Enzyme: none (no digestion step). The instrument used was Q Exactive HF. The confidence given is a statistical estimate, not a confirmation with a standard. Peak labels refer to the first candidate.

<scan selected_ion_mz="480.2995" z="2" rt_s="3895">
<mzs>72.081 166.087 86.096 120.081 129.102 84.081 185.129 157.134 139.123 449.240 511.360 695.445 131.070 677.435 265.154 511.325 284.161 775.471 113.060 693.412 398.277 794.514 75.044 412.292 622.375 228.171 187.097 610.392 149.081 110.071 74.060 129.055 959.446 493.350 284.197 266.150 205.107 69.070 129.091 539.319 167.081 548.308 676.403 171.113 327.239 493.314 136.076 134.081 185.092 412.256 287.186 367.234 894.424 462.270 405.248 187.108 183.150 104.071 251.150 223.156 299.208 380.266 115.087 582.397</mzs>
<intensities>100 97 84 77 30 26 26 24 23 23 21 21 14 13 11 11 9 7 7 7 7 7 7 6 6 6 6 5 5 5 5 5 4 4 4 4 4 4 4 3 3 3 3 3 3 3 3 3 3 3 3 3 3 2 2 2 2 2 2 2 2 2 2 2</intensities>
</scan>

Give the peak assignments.
166.087 [y1]; 265.154 [y2]; 449.240 [y4]; 548.308 [y5]; 676.403 [y6]; 775.471 [y7]; 185.129 [b2]; 284.197 [b3]; 412.292 [b4]; 511.360 [b5]; 695.445 [b7]; 794.514 [b8]; 493.350 [b5-H2O]; 677.435 [b7-H2O]; 157.134 [a2]; 167.081 [PS-H2O internal]; 171.113 [AV internal]; 185.092 [PS internal]; 187.108 [SV internal]; 228.171 [VK internal]; 266.150 [VPS-H2O internal]; 284.161 [VPS internal]; 299.208 [AVK internal]; 327.239 [VKV internal]; 398.277 [AVKV internal]; 412.256 [KVPS internal]; 72.081 [imm(V)]; 84.081 [imm(K-NH3)]; 86.096 [imm(L/I)]; 120.081 [imm(F)]

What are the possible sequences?
IAVKVPSVF
Est. probability: 0.99

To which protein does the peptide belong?
Polyamine-transporting ATPase 13A3 (ATP13A3, Q9H7F0, Homo sapiens), residues 196 to 204.

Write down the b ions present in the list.
b2, b3, b4, b5, b7 and b8.

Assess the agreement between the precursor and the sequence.
The calculated m/z comes out at 480.2999, for an error of -0.7 ppm.